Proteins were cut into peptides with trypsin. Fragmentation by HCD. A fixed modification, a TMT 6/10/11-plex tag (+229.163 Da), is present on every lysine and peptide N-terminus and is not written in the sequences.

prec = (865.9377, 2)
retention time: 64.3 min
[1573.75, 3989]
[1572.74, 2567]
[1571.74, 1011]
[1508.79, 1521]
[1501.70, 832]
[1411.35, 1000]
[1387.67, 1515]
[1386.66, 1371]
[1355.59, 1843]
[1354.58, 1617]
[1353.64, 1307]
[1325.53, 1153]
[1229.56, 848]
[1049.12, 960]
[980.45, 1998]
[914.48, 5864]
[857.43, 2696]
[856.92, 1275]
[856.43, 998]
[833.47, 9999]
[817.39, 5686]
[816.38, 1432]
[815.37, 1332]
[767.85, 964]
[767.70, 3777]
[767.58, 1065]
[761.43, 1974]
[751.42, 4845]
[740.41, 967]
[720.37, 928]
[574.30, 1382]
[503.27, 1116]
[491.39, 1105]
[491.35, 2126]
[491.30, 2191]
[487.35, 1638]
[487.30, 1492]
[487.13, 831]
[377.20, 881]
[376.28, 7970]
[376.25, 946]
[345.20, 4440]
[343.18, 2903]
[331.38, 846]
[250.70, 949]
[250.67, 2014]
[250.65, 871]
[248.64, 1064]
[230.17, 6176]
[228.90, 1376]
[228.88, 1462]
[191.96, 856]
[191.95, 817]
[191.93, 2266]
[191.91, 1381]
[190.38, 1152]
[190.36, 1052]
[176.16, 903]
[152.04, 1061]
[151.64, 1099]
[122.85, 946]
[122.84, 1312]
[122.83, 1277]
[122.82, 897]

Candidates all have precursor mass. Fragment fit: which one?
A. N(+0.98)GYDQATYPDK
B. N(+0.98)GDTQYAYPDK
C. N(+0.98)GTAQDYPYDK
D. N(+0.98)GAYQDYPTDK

Result: C, N(+0.98)GTAQDYPYDK. In terms of matched b and y ions, the counts are 7 for A, 7 for B, 11 for C and 5 for D.

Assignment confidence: confident
Fragment assignments:
230.17,cleaved tag
345.20,b(1)
376.28,y(1)
491.30,y(2)
503.27,b(3)
574.30,b(4)
751.42,y(4)
817.39,b(6)
856.92,precursor-H2O^2
857.43,precursor-NH3^2
914.48,y(5)
980.45,b(7)
1355.59,b(10)
1386.66,y(10)
1387.67,y(10) 13C